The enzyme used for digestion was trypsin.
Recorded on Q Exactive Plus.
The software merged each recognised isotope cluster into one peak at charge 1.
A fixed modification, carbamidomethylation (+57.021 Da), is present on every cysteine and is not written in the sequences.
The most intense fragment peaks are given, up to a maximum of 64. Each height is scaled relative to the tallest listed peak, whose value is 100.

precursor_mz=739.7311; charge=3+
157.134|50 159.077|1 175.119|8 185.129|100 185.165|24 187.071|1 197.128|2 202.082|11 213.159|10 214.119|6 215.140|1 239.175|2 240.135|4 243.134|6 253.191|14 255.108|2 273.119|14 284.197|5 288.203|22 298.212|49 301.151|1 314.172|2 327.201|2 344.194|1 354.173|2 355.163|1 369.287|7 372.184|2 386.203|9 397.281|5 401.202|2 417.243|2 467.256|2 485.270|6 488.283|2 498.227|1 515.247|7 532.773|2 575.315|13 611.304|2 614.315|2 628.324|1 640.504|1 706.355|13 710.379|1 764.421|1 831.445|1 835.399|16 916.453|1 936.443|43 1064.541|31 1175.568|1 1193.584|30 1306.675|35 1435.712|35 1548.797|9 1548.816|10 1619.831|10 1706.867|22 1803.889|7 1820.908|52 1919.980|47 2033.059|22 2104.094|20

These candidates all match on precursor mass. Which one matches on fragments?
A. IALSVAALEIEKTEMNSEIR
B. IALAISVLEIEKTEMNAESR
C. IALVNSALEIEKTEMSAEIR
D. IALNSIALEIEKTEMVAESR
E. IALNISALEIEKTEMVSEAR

Answer: C
Matched ions (b and y): 8 for A, 6 for B, 23 for C, 6 for D and 6 for E.

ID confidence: 0.99
Identified fragments:
157.134 → a2
159.077 → int SA
175.119 → y1
185.129 → b2
185.165 → int LV-28
202.082 → int NS
213.159 → int LV
214.119 → int VN
215.140 → int LE-28
243.134 → int LE
255.108 → int NSA-18
273.119 → int NSA
284.197 → int ALV
288.203 → y2
298.212 → b3
301.151 → int VNS
314.172 → int ALE
327.201 → int LVN
369.287 → a4
386.203 → int NSAL
397.281 → b4
401.202 → int SALE
417.243 → y3
488.283 → y4
532.773 → y9^2
575.315 → y5
706.355 → y6
835.399 → y7
936.443 → y8
1064.541 → y9
1175.568 → y10-18
1193.584 → y10
1306.675 → y11
1435.712 → y12
1548.797 → y13
1619.831 → y14
1706.867 → y15
1803.889 → y16-17
1820.908 → y16
1919.980 → y17
2033.059 → y18
2104.094 → y19